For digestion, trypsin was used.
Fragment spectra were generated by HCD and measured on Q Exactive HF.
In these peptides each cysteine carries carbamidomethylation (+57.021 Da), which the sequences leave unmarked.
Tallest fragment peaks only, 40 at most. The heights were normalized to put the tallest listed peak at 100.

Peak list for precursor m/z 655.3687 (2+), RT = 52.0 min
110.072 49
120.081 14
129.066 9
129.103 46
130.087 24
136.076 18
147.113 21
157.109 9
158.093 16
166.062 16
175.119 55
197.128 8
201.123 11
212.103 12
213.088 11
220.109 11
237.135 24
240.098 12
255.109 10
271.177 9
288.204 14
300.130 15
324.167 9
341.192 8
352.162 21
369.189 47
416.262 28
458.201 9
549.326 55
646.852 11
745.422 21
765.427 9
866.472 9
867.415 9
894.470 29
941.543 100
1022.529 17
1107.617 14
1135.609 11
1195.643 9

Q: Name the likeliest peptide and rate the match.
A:
1. PDRPVSLEQLR [99%]

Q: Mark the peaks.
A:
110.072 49 none
120.081 14 none
129.066 9 none
129.103 46 none
130.087 24 none
136.076 18 none
147.113 21 none
157.109 9 y(1)-H2O+
158.093 16 y(1)-NH3+
166.062 16 none
175.119 55 y(1)+
197.128 8 internal PV
201.123 11 internal SL
212.103 12 none
213.088 11 b(2)+
220.109 11 none
237.135 24 none
240.098 12 none
255.109 10 none
271.177 9 y(2)-NH3+
288.204 14 y(2)+
300.130 15 none
324.167 9 none
341.192 8 a(3)+
352.162 21 b(3)-NH3+
369.189 47 b(3)+
416.262 28 y(3)+
458.201 9 none
549.326 55 y(9)++
646.852 11 precursor-NH3++
745.422 21 y(6)+
765.427 9 b(7)+
866.472 9 a(8)+
867.415 9 none
894.470 29 b(8)+
941.543 100 y(8)+
1022.529 17 b(9)+
1107.617 14 a(10)+
1135.609 11 b(10)+
1195.643 9 y(10)-NH3+

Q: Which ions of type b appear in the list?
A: b2, b3, b7, b8, b9 and b10.

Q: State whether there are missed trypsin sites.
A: Zero.

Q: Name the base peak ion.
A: m/z 941.543 corresponds to y(8)+, i.e. the last 8 residues (PVSLEQLR), charge 1+.